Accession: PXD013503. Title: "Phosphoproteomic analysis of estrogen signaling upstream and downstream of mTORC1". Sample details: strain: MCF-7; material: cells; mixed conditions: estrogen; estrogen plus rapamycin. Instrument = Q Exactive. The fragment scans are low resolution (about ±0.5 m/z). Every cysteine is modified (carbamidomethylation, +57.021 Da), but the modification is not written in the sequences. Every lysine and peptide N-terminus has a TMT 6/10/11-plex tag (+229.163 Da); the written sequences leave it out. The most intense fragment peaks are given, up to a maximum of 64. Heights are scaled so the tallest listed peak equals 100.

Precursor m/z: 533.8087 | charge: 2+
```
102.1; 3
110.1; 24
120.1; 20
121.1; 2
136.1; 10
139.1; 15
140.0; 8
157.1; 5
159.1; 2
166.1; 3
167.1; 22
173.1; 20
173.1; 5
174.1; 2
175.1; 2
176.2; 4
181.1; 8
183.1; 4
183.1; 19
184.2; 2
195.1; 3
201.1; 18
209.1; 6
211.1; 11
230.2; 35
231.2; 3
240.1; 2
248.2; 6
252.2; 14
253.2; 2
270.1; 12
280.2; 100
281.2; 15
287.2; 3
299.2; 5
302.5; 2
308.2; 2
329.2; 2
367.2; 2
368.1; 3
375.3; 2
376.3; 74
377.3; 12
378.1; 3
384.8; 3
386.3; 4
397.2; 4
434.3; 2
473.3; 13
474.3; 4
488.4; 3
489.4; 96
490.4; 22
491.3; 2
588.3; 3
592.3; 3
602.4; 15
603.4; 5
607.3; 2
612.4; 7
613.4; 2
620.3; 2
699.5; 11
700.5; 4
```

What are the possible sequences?
HPIIEQT (confidence 99%)

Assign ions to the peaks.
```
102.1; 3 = ?
110.1; 24 = immonium H
120.1; 20 = y1
121.1; 2 = ?
136.1; 10 = ?
139.1; 15 = ?
140.0; 8 = ?
157.1; 5 = ?
159.1; 2 = ?
166.1; 3 = ?
167.1; 22 = ?
173.1; 20 = ?
173.1; 5 = ?
174.1; 2 = ?
175.1; 2 = ?
176.2; 4 = ?
181.1; 8 = ?
183.1; 4 = ?
183.1; 19 = ?
184.2; 2 = ?
195.1; 3 = ?
201.1; 18 = ?
209.1; 6 = ?
211.1; 11 = ?
230.2; 35 = y2-18
231.2; 3 = ?
240.1; 2 = ?
248.2; 6 = y2
252.2; 14 = ?
253.2; 2 = ?
270.1; 12 = ?
280.2; 100 = ?
281.2; 15 = ?
287.2; 3 = ?
299.2; 5 = ?
302.5; 2 = ?
308.2; 2 = ?
329.2; 2 = ?
367.2; 2 = b1
368.1; 3 = ?
375.3; 2 = ?
376.3; 74 = ?
377.3; 12 = ?
378.1; 3 = ?
384.8; 3 = ?
386.3; 4 = ?
397.2; 4 = ?
434.3; 2 = ?
473.3; 13 = y4-17
474.3; 4 = y4-17 13C
488.4; 3 = ?
489.4; 96 = ?
490.4; 22 = ?
491.3; 2 = ?
588.3; 3 = ?
592.3; 3 = ?
602.4; 15 = ?
603.4; 5 = ?
607.3; 2 = ?
612.4; 7 = ?
613.4; 2 = ?
620.3; 2 = ?
699.5; 11 = ?
700.5; 4 = ?
```

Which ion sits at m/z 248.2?
m/z 248.2 is due to y2, that is, the last 2 residues (QT), charge 1+.